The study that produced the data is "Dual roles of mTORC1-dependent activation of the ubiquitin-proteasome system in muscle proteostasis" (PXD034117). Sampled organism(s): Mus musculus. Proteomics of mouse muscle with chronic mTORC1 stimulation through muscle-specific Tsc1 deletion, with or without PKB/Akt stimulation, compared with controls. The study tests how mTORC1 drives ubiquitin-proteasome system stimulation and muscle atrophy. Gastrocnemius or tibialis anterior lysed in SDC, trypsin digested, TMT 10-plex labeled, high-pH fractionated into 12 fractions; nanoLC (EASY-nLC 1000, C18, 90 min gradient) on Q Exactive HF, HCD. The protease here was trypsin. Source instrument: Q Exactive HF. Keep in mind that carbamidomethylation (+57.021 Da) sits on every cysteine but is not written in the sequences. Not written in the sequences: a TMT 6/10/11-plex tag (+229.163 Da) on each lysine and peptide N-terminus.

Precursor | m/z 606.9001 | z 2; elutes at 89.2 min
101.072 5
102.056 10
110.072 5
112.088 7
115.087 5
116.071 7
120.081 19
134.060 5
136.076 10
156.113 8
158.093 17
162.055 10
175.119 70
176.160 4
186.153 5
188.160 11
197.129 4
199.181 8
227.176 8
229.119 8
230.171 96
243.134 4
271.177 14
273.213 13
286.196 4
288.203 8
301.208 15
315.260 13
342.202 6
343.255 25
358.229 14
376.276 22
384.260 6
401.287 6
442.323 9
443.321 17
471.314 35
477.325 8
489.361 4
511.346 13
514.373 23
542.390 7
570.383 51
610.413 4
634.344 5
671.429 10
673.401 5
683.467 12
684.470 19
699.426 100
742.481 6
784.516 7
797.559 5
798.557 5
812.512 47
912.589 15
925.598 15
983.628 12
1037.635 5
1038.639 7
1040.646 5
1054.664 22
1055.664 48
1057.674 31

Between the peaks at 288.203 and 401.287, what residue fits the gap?
A gap of 113.084 fits leucine or isoleucine (L/I), residue mass 113.084.

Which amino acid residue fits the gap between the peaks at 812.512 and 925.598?
For a gap of 113.086, the match is leucine or isoleucine (L/I), with residue mass 113.084.

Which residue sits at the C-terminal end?
Arginine (R).

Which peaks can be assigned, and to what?
mz,ion
102.06,imm E
112.09,imm R-NH3
158.09,y1-NH3
175.12,y1
199.18,internal LL-CO
227.18,internal LL
229.12,internal VE
230.17,tag ion
243.13,internal EL
271.18,y2-NH3
273.21,a1
288.20,y2
301.21,b1
342.20,internal LVE
358.23,b2
384.26,y3-NH3
401.29,y3
443.32,a3
471.31,b3
514.37,y4
542.39,a4
570.38,b4
671.43,a5
699.43,b5
742.48,y6
784.52,a6
812.51,b6
912.59,y8
925.60,b7

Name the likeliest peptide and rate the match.
* AGLVELLLR - 99%

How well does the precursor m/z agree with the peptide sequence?
We calculate m/z 606.8975, so the error is +4.3 ppm.

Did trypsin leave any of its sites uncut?
It has none.

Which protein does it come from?
Beta-2-syntrophin (Sntb2, Q61235), residues 10 to 18.

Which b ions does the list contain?
b1, b2, b3, b4, b5, b6 and b7.